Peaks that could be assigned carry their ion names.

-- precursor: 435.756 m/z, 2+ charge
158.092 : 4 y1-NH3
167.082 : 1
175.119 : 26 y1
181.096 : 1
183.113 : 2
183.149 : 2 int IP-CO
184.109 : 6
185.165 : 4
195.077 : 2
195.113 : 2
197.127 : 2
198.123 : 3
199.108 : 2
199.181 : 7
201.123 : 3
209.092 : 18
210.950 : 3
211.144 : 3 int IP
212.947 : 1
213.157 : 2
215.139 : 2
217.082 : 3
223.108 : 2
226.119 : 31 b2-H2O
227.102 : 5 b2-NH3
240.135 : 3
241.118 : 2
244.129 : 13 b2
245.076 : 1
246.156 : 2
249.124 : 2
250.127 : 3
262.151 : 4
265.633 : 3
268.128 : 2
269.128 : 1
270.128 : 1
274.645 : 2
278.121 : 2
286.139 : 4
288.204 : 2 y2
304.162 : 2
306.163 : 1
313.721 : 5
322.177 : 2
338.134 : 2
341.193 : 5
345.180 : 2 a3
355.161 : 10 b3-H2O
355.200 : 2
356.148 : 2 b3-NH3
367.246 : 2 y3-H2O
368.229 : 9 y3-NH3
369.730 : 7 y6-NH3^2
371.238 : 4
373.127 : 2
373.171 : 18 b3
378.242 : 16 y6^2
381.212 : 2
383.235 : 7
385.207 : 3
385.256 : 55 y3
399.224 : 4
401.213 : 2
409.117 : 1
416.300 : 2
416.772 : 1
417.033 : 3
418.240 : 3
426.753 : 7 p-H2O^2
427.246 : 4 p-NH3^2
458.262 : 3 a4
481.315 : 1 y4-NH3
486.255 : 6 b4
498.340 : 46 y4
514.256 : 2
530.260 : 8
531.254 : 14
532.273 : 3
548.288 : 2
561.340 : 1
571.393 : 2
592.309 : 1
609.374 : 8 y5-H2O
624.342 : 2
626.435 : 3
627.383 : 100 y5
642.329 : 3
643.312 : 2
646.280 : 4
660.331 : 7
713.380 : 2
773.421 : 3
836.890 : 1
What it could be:
#1 DKEIPLR - 99%
Elemental formula: C38H67N11O12
Matched intensity: 64%
Bonds covered: 6 of 6
Protein: mannose-1-phosphate guanylyltransferase (xanB, O66852)

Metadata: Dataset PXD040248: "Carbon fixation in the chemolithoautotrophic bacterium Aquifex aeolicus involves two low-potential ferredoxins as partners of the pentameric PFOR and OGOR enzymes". The sample derives from Aquifex aeolicus. Digested with trypsin. The fragmentation method was HCD, and the measurements were made on Q Exactive.